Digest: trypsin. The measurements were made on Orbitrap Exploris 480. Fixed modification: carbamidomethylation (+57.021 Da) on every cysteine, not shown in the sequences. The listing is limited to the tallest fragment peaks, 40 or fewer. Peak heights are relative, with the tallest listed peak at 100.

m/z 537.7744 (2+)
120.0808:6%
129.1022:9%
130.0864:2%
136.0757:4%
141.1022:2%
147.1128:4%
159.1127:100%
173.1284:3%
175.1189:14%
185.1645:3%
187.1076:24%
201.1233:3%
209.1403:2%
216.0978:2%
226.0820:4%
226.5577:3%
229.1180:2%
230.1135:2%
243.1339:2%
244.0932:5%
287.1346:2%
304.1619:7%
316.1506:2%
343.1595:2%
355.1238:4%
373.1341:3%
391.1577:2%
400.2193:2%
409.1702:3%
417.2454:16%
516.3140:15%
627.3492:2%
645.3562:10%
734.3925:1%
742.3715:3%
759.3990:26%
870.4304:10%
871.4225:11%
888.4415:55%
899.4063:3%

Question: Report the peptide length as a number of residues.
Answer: 9 residues.

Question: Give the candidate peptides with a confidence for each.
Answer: SVENEVLER
Est. probability: 99%

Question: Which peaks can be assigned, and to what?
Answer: y1 +R (175.12), y2 +E (304.16), y3 +L (417.25), y4 +V (516.31), y5 +E (645.36), y6 +N (759.40), y7 +E (888.44), b2 +SV (187.11), b3 +E (316.15), y2-NH3 (287.13), y3-NH3 (400.22), y5-H2O (627.35), y6-NH3 (742.37), y7-H2O (870.43), y7-NH3 (871.42), a2 (159.11), internal-VE-CO (201.12), internal-EN-CO (216.10), internal-EN-H2O (226.08), internal-VE (229.12), internal-LE (243.13), internal-EN (244.09), internal-VEN (343.16), internal-ENE-H2O (355.12), internal-ENE (373.13)

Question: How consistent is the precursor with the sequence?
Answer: Against the calculated m/z of 537.7749, the error is -1.0 ppm.